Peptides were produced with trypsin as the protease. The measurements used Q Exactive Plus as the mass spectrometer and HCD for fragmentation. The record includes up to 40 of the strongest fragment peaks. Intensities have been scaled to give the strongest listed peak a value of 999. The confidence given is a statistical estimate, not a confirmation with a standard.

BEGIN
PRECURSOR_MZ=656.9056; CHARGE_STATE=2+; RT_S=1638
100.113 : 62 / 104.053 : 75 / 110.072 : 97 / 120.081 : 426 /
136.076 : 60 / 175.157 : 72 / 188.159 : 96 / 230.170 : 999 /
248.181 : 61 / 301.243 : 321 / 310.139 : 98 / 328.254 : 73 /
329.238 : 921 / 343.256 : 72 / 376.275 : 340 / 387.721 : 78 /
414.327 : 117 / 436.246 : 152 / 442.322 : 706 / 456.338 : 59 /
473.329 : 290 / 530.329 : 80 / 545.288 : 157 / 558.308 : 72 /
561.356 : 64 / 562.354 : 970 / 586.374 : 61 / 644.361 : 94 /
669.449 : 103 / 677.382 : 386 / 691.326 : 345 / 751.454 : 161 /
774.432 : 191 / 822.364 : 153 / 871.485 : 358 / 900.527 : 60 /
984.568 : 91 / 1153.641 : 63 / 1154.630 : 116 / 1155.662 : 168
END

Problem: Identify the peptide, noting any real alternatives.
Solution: [TMT6plex]-VLPPN[Deamidated]WK[TMT6plex] (confident)

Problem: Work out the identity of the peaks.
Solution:
ion	m/z
cleaved tag	230.17
a1	301.24
PPN[Deamidated] internal	310.14
b1	329.24
y1	376.28
y4^2	387.72
a2	414.33
y5^2	436.25
b2	442.32
y2	562.35
y3	677.38
b5	751.45
y4	774.43
y5	871.49
y6	984.57

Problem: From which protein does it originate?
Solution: Small ribosomal subunit protein uS15 (RPS13, Q6ITC7), residues 134 to 140; it is shared, with other genes numbering 1.